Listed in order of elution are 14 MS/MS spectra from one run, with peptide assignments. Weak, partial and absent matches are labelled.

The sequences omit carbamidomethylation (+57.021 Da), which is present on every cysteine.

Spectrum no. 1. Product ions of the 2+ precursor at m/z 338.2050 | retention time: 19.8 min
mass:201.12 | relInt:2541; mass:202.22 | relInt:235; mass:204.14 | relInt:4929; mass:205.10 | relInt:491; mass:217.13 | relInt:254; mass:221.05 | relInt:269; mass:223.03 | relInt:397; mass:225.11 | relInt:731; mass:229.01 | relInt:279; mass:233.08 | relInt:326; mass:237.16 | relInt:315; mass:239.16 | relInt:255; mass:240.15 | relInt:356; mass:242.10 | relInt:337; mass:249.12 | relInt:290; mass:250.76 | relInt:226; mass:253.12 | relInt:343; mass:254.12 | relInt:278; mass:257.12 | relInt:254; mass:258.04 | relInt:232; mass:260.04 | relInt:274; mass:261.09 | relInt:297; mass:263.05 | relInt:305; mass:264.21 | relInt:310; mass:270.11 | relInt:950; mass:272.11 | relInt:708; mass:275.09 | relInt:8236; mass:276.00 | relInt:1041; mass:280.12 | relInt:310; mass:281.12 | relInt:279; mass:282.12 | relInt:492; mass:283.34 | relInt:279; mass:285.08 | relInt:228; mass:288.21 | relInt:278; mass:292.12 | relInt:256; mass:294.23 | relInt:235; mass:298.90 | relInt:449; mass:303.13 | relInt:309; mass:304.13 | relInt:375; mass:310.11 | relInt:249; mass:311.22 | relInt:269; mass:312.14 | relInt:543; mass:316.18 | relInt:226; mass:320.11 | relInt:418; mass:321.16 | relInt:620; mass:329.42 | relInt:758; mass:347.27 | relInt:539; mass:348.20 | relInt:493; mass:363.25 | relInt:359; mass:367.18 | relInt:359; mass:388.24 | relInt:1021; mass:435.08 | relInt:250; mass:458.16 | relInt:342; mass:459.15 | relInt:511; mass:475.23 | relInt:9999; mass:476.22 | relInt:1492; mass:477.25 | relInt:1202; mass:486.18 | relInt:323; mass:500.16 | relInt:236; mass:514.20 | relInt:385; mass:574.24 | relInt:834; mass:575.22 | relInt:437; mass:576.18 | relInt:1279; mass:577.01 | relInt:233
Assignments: 201.12 b2; 204.14 y2; 270.11 b3-H2O; 275.09 y3; 388.24 y4; 475.23 y5; 476.22 y5 iso1; 574.24 y6
Top hit: TVSIAGK
Probability: 0.75

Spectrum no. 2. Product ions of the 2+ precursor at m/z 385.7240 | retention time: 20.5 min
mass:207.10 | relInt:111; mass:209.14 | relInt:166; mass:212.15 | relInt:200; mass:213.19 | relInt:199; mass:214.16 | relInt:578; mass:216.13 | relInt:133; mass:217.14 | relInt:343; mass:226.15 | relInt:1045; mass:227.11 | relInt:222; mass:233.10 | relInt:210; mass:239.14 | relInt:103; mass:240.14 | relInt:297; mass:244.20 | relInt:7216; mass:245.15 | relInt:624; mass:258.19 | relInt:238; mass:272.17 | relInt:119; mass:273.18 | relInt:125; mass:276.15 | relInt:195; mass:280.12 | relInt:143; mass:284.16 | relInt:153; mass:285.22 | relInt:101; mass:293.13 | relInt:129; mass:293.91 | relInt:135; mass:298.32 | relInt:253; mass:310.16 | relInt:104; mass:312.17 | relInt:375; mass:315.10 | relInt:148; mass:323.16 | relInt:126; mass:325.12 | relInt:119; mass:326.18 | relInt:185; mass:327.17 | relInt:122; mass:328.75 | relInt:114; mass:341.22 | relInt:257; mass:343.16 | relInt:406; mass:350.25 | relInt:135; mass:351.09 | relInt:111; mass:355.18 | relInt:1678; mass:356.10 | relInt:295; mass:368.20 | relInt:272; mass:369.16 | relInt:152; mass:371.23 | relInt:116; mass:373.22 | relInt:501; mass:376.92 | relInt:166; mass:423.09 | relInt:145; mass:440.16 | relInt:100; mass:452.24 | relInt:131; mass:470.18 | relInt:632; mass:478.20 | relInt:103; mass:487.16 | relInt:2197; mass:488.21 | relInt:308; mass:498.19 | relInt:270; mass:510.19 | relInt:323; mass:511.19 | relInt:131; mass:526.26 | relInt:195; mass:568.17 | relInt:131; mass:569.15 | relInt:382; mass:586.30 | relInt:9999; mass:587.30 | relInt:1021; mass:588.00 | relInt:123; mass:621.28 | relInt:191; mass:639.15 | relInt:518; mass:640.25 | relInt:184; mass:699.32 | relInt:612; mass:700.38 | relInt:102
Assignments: 226.15 y2-H2O; 244.20 y2; 355.18 y3-H2O; 373.22 y3; 470.18 y4-NH3; 487.16 y4; 488.21 y4 iso1; 510.19 b5-NH3; 511.19 b5-NH3 iso1; 586.30 y5; 587.30 y5 iso1; 699.32 y6; 700.38 y6 iso1
Top hit: AIVNEPK
Probability: 0.90

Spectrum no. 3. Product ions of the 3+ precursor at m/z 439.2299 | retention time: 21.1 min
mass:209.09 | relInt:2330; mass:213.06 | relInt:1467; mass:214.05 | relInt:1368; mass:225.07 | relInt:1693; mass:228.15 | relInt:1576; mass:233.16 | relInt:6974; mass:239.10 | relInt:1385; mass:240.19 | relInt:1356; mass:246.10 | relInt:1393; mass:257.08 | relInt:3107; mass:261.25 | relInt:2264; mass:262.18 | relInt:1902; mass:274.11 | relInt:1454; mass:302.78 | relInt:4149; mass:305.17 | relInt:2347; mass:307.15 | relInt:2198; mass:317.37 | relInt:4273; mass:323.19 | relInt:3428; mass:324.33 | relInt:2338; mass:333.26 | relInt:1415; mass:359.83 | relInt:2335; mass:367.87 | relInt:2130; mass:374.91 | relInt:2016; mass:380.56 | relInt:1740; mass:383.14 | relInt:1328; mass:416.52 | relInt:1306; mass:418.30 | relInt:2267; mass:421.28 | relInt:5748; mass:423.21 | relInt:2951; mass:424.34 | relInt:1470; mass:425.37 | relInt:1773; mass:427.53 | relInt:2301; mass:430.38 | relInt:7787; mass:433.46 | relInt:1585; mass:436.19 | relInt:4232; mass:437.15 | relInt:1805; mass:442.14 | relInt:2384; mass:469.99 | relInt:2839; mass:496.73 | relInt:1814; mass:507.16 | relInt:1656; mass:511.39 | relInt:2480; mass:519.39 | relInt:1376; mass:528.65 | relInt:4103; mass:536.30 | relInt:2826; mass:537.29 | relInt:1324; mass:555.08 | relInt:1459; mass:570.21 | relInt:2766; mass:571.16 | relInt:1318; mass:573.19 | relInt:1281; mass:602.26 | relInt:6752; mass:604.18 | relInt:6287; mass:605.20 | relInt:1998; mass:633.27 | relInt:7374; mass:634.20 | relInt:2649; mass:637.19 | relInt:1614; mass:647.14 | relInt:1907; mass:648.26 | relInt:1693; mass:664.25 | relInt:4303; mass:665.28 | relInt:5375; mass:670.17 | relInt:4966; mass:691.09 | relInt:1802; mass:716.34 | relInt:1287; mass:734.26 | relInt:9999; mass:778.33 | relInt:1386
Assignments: -
Top hit: no reliable match

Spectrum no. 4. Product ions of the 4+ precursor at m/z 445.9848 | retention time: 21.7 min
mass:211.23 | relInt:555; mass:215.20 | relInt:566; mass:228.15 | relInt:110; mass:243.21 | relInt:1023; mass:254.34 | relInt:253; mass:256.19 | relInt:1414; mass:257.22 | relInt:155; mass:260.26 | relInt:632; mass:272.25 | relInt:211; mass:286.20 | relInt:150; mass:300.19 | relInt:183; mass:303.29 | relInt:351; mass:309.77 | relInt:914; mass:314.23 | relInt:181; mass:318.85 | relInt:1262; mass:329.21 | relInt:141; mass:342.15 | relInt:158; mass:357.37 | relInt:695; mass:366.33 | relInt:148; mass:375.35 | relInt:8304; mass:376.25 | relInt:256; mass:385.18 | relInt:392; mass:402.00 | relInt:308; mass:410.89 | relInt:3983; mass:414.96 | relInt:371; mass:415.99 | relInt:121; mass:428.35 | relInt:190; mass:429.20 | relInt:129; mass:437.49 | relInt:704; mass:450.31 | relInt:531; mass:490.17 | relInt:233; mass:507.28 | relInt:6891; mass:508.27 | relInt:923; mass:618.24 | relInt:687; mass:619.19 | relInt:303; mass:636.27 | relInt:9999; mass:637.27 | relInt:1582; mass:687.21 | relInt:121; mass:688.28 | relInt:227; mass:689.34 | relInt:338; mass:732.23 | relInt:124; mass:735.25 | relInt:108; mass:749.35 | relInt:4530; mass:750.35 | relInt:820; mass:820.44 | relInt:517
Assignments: 318.85 y4^2; 375.35 b4; 376.25 b4 iso1; 507.28 b10-H2O^2 or y12^3; 618.24 y4-H2O; 619.19 y4-H2O iso1; 636.27 y4; 637.27 y4 iso1
Top hit: FGGILDQQTANRWFK
Probability: 0.40

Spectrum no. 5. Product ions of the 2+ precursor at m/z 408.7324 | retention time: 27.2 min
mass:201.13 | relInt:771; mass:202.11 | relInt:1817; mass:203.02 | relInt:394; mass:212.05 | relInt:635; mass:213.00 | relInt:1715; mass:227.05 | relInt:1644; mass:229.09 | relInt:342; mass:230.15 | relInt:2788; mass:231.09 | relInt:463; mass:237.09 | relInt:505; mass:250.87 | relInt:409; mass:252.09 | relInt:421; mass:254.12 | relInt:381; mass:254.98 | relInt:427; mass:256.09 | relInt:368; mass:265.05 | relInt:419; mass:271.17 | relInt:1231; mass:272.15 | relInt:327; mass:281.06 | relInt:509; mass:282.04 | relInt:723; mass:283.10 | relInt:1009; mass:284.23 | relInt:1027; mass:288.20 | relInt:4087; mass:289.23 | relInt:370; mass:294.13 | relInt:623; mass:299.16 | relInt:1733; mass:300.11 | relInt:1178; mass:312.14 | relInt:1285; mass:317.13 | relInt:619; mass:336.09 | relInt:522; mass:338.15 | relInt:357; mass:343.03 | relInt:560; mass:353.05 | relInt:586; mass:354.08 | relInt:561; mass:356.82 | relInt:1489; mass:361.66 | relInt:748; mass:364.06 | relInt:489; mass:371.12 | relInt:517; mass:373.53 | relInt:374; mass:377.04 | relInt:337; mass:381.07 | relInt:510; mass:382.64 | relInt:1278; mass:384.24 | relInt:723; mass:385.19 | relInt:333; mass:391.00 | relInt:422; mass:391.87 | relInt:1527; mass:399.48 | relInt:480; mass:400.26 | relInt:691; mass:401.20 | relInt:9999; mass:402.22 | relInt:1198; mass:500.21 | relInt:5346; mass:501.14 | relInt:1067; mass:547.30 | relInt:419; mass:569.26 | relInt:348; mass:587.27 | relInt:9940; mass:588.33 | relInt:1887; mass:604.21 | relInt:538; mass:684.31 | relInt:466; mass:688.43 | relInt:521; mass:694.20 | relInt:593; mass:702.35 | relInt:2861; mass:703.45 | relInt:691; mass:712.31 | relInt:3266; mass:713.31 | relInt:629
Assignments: 202.11 a2; 212.05 b2-H2O; 213.00 b2-NH3; 230.15 b2; 271.17 y2-NH3; 288.20 y2; 299.16 b3-H2O; 317.13 b3; 384.24 y3-NH3; 401.20 y3; 402.22 y3 iso1; 500.21 y4; 501.14 y4 iso1; 587.27 y5; 588.33 y5 iso1; 684.31 y6-H2O; 702.35 y6; 703.45 y6 iso1
Top hit: NDSVLLR
Probability: 0.90

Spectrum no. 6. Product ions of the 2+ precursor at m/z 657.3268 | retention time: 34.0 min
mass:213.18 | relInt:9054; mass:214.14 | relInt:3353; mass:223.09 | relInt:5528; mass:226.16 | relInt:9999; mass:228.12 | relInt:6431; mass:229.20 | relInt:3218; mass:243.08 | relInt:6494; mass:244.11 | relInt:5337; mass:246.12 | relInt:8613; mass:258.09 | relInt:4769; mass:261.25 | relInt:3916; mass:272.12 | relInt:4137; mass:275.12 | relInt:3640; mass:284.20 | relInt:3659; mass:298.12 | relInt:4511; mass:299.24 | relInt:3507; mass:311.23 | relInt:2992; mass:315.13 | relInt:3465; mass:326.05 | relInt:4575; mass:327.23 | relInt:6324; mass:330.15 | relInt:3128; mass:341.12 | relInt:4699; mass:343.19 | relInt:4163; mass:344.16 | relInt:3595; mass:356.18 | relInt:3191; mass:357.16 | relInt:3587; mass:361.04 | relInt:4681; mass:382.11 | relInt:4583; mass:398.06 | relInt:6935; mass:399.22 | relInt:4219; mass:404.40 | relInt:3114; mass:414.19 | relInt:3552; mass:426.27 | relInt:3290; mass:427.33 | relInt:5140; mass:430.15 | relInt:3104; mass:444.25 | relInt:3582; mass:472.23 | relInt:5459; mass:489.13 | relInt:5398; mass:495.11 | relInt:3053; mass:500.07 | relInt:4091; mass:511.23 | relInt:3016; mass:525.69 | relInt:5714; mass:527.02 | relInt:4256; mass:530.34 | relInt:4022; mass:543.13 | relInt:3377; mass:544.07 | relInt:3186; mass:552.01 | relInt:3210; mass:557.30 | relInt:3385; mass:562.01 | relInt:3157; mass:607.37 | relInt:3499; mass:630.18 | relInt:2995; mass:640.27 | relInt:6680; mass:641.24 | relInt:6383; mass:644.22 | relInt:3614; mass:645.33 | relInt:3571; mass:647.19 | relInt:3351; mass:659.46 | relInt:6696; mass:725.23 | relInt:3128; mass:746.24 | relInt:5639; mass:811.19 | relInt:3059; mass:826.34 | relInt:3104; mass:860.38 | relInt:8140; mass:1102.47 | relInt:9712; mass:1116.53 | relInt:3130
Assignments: -
Top hit: no peptide assigned

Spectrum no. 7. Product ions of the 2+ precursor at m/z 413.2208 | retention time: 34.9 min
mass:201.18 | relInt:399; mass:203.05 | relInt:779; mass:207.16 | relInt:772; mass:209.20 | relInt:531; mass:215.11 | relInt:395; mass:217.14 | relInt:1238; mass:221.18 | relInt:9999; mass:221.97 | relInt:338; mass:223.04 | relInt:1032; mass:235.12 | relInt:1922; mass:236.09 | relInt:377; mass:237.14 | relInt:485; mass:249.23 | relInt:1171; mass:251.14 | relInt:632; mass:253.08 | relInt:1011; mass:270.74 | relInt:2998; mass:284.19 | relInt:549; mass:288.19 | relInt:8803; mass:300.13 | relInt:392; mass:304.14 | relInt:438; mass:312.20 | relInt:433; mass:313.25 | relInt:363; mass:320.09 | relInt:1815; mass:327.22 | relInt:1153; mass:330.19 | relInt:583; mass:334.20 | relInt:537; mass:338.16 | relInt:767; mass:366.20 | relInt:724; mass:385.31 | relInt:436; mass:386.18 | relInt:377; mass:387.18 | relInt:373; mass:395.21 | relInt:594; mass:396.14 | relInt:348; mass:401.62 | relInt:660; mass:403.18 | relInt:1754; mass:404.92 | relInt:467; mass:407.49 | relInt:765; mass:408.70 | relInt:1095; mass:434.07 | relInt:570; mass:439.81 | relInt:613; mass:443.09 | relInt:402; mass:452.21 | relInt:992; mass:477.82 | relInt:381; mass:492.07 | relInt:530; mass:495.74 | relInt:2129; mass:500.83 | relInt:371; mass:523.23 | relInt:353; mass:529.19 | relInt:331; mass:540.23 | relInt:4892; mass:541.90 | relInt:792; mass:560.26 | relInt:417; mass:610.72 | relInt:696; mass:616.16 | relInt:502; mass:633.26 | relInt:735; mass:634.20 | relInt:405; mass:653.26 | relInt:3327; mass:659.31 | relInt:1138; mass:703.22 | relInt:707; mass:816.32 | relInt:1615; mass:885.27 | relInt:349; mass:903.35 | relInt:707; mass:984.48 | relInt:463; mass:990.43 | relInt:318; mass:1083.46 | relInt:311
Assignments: 253.08 b3-H2O; 523.23 b5; 633.26 b6-H2O
Top hit: NGVHDKR
Probability: 0.30

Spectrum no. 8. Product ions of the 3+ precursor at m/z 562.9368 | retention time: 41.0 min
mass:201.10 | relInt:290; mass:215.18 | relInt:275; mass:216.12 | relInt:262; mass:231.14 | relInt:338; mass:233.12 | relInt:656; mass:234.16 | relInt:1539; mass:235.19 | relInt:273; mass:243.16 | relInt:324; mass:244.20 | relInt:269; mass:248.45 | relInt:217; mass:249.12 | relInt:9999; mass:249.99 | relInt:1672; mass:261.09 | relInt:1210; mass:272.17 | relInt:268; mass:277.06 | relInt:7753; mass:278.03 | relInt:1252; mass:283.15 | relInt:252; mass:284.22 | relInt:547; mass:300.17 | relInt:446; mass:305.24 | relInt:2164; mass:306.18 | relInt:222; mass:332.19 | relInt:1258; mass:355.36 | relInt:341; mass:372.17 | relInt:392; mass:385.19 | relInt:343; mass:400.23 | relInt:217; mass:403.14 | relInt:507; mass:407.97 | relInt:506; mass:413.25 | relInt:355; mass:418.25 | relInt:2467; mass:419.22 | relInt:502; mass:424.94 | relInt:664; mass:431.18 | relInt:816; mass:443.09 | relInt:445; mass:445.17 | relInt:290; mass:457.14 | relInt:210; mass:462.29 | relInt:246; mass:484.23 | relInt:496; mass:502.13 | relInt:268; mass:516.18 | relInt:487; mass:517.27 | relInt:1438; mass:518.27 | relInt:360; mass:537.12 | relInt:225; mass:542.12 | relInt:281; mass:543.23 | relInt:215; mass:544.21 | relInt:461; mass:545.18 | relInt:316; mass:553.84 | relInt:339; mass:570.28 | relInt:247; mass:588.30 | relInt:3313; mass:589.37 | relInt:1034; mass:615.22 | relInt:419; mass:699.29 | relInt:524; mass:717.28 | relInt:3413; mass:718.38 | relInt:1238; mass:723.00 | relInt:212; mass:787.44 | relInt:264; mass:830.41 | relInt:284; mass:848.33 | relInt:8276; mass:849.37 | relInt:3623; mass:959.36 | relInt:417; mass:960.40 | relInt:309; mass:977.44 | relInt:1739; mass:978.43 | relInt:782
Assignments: -
Top hit: unassigned

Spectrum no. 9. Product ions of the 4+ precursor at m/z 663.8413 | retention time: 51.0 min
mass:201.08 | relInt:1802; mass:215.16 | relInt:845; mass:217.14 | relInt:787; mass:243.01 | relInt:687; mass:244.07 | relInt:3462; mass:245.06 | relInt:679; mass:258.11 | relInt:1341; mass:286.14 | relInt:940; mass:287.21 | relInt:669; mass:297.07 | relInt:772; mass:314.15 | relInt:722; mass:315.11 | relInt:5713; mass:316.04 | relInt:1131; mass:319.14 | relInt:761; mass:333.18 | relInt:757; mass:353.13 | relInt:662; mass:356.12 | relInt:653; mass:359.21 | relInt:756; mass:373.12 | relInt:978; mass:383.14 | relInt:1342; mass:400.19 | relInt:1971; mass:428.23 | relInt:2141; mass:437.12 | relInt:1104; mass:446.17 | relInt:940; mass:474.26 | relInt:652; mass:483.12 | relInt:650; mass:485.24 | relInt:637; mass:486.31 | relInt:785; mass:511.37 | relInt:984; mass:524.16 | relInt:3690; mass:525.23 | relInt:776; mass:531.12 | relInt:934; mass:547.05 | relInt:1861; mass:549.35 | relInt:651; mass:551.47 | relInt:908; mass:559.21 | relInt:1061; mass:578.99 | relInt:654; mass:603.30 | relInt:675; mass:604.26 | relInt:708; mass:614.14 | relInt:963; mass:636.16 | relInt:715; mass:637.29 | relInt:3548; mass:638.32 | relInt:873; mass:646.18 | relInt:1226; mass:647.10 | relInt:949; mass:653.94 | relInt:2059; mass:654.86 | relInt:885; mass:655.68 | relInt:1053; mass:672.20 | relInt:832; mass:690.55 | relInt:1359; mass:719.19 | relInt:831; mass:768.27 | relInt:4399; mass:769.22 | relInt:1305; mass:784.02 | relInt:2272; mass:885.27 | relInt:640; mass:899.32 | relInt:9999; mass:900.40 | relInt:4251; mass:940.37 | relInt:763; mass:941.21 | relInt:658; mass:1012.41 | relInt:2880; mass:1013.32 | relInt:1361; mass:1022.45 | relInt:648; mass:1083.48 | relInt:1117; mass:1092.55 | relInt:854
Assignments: -
Top hit: unassigned

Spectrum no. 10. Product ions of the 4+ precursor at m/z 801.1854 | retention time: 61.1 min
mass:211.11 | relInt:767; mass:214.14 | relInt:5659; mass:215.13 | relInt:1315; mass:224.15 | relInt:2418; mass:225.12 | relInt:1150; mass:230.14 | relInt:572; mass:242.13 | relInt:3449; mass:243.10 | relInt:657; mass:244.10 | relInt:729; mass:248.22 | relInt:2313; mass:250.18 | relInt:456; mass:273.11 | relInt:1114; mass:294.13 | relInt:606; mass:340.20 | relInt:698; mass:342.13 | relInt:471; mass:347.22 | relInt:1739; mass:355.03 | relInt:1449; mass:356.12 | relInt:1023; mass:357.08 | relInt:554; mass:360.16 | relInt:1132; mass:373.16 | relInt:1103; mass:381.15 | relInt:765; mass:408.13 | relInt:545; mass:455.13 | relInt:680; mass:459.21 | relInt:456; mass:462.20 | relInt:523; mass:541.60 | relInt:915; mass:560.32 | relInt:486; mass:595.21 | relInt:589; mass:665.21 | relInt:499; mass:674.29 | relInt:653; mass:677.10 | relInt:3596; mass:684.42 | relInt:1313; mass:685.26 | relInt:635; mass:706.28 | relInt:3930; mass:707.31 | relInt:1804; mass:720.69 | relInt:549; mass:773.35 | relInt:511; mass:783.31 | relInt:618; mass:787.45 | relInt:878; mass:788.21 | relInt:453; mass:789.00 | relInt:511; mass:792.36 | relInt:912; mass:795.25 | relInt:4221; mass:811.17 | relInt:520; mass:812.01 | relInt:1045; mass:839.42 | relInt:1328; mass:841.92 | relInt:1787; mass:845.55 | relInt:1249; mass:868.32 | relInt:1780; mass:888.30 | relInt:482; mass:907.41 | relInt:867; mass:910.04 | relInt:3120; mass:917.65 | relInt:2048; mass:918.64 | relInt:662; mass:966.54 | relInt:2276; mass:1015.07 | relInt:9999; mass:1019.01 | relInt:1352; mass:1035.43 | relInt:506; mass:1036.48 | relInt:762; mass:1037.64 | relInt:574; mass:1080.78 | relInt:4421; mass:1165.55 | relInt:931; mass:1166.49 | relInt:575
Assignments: -
Top hit: no peptide assigned

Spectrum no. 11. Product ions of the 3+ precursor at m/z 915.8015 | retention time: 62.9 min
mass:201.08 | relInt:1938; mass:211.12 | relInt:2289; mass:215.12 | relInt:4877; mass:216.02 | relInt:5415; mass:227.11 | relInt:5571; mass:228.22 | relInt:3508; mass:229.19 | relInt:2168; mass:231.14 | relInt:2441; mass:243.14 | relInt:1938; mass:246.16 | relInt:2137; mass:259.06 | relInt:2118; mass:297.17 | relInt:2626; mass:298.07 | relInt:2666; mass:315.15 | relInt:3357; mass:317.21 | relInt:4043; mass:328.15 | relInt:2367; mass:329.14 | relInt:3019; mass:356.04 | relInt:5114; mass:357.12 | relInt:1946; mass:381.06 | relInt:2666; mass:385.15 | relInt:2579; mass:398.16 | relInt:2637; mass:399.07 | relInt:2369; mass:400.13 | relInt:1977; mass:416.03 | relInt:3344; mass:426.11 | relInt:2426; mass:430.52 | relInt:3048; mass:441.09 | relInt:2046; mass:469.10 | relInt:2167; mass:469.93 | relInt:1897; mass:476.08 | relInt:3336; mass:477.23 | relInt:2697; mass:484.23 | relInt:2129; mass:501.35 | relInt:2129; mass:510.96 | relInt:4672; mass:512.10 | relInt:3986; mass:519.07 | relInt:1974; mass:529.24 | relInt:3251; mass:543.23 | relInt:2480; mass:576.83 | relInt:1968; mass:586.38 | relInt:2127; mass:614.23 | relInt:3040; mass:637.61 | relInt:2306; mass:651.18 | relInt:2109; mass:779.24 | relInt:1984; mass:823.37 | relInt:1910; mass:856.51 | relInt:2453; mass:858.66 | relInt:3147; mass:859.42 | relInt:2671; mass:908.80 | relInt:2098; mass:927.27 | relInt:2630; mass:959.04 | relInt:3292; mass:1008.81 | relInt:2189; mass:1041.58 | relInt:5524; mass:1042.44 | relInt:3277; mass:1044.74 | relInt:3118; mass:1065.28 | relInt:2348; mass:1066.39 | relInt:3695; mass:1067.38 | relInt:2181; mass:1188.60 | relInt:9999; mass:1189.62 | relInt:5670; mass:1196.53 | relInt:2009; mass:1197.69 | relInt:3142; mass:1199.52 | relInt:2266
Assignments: -
Top hit: no confident match

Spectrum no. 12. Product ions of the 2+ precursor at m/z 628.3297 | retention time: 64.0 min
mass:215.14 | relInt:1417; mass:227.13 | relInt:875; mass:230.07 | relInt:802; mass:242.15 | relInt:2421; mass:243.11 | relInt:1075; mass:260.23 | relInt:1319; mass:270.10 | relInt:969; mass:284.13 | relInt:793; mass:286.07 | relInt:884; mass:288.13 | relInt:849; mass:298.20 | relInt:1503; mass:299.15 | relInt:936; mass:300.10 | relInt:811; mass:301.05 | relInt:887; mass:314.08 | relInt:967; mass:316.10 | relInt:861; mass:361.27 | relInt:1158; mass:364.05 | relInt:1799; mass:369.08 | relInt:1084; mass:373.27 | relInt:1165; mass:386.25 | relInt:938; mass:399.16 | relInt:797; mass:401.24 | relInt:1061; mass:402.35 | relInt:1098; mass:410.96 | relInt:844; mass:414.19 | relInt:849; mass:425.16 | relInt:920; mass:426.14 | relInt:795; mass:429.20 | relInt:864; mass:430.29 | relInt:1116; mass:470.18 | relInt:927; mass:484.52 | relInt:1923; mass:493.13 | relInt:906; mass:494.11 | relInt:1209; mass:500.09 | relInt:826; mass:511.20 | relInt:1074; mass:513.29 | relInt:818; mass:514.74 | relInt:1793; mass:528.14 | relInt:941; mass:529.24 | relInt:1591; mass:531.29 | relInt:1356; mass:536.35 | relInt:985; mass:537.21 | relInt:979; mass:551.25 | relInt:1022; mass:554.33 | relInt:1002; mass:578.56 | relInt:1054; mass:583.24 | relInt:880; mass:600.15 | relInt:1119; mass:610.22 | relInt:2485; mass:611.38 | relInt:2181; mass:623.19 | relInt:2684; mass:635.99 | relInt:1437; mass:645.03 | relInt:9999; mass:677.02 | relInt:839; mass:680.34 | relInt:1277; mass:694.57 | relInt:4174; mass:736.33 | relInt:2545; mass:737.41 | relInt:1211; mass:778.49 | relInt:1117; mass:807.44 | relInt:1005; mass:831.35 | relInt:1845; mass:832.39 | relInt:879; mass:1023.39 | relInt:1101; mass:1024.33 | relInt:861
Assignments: -
Top hit: unidentified

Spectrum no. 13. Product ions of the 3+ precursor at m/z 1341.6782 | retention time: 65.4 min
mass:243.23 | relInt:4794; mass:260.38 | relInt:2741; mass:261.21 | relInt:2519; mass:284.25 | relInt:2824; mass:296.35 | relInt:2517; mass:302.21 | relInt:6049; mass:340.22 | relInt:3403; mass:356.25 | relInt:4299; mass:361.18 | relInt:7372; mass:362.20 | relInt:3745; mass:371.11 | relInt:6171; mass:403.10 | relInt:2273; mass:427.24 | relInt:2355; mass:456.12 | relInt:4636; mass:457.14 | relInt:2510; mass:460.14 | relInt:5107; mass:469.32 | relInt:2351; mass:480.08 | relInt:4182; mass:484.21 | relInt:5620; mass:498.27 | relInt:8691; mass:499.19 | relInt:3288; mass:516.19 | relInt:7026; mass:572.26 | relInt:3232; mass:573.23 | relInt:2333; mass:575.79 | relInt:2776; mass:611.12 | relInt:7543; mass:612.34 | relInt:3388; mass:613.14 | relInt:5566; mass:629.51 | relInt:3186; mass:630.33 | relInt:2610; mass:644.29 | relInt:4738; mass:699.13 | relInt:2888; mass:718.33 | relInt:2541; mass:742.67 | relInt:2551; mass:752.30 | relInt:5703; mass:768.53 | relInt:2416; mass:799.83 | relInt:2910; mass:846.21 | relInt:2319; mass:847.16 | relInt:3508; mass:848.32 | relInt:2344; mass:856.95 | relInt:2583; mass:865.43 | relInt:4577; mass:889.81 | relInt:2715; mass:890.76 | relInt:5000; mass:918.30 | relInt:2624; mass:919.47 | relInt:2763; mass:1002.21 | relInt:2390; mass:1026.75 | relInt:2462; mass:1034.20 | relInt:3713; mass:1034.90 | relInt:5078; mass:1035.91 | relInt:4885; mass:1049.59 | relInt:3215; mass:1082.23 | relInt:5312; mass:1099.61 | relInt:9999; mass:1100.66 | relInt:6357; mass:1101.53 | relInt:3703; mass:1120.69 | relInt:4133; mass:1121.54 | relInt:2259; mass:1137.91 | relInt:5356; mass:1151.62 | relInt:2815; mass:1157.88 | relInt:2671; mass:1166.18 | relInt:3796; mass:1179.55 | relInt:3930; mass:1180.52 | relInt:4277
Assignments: -
Top hit: no confident match

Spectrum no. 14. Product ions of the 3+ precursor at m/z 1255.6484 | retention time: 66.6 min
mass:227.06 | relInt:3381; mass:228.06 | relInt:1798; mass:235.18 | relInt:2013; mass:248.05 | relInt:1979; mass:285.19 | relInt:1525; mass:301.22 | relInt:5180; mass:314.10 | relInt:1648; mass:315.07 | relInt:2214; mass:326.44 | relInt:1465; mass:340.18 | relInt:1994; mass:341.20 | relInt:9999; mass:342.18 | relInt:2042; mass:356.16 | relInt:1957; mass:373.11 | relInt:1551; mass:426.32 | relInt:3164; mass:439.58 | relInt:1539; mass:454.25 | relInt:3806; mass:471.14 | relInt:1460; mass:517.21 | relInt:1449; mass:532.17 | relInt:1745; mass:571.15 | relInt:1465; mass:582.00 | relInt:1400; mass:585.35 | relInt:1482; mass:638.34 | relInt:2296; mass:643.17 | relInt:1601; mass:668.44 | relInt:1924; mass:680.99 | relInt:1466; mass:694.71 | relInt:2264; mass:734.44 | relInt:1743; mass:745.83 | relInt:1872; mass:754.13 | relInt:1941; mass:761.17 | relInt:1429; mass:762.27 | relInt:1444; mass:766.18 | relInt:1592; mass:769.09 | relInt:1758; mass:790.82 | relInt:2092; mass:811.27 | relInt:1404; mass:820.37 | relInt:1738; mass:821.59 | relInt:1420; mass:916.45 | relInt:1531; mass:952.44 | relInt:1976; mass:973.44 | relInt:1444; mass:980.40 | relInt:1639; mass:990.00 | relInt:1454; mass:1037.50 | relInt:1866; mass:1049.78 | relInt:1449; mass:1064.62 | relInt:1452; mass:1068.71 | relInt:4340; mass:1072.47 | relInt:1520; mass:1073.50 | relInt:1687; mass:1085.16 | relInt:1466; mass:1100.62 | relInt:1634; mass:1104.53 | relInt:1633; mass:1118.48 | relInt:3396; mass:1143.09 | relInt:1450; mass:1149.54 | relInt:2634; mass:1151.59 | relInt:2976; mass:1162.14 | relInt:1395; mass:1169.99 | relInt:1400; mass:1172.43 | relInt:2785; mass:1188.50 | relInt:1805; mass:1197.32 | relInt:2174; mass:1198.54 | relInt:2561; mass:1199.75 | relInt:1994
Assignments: -
Top hit: no peptide assigned

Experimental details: In terms of species, the sample is from Bacillus subtilis subsp. subtilis NCIB 3610 = ATCC 6051 = DSM 10. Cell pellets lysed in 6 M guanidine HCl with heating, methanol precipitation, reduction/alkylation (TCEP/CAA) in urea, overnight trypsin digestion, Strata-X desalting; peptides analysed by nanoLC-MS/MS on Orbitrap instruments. Recorded for this sample: strain: NCIB 3610; material: pellicle biofilm cells; time: 28 h. The proteins underwent trypsin digestion. Precursor fragmentation: HCD. Low-resolution MS/MS; allow 0.5 m/z on fragment masses.